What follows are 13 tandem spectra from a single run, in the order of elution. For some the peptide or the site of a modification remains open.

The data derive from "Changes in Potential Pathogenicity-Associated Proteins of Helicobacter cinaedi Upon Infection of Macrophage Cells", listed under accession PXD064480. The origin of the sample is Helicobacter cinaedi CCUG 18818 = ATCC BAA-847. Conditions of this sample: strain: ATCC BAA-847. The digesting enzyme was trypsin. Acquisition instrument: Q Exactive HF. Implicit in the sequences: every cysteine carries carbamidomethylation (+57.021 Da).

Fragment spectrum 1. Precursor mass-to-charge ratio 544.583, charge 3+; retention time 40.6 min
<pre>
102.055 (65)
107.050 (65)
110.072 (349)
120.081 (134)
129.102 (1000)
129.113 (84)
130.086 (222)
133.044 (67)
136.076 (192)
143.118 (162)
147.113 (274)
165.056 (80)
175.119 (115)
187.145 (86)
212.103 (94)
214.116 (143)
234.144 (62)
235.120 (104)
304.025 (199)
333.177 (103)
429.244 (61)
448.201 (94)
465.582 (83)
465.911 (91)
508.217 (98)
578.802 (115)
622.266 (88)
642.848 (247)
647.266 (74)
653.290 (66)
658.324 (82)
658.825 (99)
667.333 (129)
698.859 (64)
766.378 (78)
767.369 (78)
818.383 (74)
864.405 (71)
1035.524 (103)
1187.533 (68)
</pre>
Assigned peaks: imm. F at 120.081 | a_2 at 129.102 | y_1-NH3 at 130.086 | imm. C(cam) at 133.044 | imm. Y at 136.076 | y_1 at 147.113 | y_2 at 234.144 | y_4 at 508.217 | y_5 at 622.266 | y_10 at 1187.533
Interpretation: VGCKGPYTFNNCSK
Estimated confidence: 85%
Competing matches: something else (confidence 15%)
Neutral mass: 1630.727 Da
Residues the ladder does not order: V1-K4, G5-F9, N11-C12

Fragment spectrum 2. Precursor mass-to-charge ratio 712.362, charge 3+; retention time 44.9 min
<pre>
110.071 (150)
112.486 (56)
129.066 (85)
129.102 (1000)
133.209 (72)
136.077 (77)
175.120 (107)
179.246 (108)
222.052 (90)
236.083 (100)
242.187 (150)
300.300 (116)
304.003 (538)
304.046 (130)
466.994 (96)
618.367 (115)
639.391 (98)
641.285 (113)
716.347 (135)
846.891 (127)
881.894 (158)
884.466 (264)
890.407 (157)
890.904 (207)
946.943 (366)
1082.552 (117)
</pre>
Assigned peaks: -
Interpretation: no confident match
Neutral mass: 2134.064 Da

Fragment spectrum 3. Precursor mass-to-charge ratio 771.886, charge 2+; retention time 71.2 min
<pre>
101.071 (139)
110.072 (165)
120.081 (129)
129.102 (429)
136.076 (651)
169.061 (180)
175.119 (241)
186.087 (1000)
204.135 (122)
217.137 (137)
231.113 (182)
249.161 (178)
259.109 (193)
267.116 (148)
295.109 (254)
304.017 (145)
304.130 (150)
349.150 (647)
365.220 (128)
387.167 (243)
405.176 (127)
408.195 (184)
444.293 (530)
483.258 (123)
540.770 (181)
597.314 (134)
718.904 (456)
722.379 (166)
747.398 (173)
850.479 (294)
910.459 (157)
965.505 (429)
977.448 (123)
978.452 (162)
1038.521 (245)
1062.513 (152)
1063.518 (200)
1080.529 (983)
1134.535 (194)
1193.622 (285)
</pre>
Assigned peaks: imm. Q at 101.071 | y_1-H2O at 129.102 | imm. Y at 136.076 | a_2 at 217.137 | y_6 at 722.379 | b_8 at 1063.518
Interpretation: MLREYQELM(ox)SVK
Estimated confidence: 55%
Competing matches: something else (confidence 45%)
Neutral mass: 1541.757 Da

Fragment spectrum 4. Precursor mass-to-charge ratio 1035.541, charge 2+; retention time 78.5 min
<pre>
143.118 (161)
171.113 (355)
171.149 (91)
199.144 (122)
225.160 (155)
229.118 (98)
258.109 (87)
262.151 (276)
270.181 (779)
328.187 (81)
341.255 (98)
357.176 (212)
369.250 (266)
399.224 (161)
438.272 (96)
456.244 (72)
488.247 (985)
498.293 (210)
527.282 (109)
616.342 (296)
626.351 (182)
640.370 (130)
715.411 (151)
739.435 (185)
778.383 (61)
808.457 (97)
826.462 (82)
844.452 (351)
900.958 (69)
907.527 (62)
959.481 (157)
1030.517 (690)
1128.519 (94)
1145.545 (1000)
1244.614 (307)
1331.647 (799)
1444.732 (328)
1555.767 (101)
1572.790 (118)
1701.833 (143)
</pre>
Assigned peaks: -
Interpretation: unidentified
Neutral mass: 2069.067 Da

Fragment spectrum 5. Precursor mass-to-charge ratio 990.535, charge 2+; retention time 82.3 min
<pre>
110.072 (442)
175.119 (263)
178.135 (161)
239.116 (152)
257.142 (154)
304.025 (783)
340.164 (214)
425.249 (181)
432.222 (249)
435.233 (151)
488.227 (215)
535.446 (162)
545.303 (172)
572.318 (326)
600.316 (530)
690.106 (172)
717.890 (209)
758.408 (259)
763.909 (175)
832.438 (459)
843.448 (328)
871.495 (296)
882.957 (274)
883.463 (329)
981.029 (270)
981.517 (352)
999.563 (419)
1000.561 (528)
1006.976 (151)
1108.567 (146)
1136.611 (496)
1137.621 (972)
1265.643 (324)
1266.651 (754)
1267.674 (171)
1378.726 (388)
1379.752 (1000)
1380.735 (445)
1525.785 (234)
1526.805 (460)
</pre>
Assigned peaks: -
Interpretation: no confident match
Neutral mass: 1979.055 Da

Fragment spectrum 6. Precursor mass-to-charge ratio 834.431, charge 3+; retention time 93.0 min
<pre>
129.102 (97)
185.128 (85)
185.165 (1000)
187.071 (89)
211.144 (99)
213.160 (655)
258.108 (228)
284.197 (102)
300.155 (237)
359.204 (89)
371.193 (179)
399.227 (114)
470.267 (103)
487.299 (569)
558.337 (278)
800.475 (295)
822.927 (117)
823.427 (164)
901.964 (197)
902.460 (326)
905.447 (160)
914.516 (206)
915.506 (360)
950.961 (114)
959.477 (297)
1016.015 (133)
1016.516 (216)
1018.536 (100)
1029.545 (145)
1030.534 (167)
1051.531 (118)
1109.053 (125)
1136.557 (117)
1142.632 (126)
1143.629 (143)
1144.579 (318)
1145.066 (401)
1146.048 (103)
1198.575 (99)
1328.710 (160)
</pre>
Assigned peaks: y_1-H2O at 129.102 | LA internal at 185.128 | a_2 at 185.165 | AD internal at 187.071 | b_2 at 213.160 | ADA internal at 258.108 | b_3 at 284.197 | LAD internal at 300.155 | LADA internal at 371.193 | b_4 at 399.227 | b_5 at 470.267 | y_4 at 487.299 | y_5 at 558.337 | y_7 at 800.475 | y_14(2+) at 822.927 | y_14(2+) 13C at 823.427 | y_16(2+) at 901.964 | y_16(2+) 13C at 902.460 | y_8 at 914.516 | y_17-NH3(2+) at 950.961 | y_17(2+) at 959.477 | y_18(2+) at 1016.015 | y_18(2+) 13C at 1016.516 | y_9 at 1029.545 | y_19(2+) at 1051.531 | y_20(2+) at 1109.053 | y_10 at 1142.632 | y_10 13C at 1143.629 | y_21(2+) at 1144.579 | y_11 at 1328.710
Interpretation: VLADALDSATSQWLDNNKAPSRK selected as M+1
Estimated confidence: 90%
Neutral mass: 2500.271 Da (M+1 peak)
Residues the ladder does not order: V1-L2, S8-A9, T10-Q12, N17-K18, P20-K23

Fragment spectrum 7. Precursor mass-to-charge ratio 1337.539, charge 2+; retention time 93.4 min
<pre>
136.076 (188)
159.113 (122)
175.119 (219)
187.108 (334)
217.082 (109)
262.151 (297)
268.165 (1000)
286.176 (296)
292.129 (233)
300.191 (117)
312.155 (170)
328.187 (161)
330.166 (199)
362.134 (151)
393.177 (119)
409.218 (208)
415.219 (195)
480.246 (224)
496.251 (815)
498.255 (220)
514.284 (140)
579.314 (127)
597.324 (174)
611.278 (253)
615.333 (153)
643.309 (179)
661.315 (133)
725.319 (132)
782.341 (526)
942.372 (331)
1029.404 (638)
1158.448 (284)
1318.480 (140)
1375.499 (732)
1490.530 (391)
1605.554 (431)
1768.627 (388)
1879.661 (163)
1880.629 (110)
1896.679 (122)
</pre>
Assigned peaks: -
Interpretation: none found
Neutral mass: 2673.063 Da

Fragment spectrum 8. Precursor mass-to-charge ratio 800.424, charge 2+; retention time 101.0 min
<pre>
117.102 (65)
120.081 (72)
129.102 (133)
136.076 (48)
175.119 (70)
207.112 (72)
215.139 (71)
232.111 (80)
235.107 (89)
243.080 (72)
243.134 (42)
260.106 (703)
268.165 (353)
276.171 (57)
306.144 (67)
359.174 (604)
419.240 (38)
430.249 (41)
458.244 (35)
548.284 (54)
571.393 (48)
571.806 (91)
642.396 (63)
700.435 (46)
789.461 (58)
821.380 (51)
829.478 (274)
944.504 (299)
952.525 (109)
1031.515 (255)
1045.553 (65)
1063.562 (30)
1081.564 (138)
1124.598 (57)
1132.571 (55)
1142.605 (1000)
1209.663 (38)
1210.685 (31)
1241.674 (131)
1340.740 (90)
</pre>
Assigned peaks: -
Interpretation: none found
Neutral mass: 1598.833 Da
Seems to contain ions of: SFAYTPIASDEPFR/2 at m/z 800.89, with y_1 at 175.119 | b_2 at 235.107 | b_3 at 306.144 | y_3 at 419.240 | y_4 at 548.284 | y_7 at 821.380 | y_9 at 1031.515 | y_10 at 1132.571

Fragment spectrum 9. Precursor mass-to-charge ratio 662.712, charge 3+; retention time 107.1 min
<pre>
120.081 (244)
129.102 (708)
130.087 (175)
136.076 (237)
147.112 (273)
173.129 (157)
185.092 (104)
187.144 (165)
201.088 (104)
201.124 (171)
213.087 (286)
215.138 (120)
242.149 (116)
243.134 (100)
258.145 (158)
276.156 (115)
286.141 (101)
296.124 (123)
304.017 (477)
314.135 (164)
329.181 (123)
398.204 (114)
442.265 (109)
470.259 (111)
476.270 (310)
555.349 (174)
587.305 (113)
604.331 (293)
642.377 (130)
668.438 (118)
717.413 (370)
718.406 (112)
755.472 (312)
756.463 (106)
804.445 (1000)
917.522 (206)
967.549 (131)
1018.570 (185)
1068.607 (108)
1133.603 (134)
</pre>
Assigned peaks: -
Interpretation: unidentified
Neutral mass: 1985.114 Da

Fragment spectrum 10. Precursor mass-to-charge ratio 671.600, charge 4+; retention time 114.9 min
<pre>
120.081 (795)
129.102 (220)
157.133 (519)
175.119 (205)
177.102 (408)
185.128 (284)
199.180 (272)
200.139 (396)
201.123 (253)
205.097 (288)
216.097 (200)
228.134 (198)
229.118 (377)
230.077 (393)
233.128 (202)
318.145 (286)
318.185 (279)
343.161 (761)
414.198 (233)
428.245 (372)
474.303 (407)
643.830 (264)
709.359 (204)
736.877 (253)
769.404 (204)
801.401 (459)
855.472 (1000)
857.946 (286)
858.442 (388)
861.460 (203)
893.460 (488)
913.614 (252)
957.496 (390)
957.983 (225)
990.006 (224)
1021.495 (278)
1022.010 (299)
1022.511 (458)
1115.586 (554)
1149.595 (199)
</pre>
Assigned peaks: -
Interpretation: no peptide assigned
Neutral mass: 2682.371 Da

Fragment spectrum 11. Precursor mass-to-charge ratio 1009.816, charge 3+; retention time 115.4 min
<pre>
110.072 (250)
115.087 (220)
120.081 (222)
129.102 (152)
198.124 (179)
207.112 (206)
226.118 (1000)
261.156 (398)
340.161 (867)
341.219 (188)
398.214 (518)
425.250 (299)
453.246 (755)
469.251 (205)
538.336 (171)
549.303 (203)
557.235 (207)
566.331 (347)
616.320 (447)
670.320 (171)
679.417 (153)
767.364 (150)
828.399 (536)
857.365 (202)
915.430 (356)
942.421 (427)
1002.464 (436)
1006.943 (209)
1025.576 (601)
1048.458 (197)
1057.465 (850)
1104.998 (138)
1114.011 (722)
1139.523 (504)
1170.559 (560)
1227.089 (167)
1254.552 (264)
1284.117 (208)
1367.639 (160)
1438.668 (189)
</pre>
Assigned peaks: -
Interpretation: no reliable match
Neutral mass: 3026.426 Da

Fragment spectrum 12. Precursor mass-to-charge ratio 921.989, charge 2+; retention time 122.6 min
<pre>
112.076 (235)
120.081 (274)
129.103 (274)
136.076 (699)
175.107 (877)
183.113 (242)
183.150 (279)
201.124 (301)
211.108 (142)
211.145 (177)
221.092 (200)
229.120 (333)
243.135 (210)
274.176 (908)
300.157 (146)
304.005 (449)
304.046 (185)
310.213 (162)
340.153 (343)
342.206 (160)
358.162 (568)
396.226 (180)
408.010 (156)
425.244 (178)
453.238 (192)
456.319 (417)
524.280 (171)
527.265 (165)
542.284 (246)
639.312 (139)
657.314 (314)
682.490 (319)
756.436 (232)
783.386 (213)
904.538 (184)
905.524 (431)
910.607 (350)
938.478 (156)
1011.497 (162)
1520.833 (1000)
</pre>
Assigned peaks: -
Interpretation: unassigned
Neutral mass: 1841.963 Da

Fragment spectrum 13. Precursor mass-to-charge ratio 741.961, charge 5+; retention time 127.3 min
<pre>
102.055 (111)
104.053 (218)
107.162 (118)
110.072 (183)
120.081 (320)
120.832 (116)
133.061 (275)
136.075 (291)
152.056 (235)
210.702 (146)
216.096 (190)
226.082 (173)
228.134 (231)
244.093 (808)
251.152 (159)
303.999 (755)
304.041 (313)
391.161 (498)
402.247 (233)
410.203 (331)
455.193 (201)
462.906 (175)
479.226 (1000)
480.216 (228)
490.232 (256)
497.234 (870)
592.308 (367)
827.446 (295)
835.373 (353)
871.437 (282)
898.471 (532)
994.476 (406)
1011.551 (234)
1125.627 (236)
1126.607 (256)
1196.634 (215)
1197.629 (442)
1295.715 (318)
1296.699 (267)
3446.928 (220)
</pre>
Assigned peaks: -
Interpretation: unidentified
Neutral mass: 3704.769 Da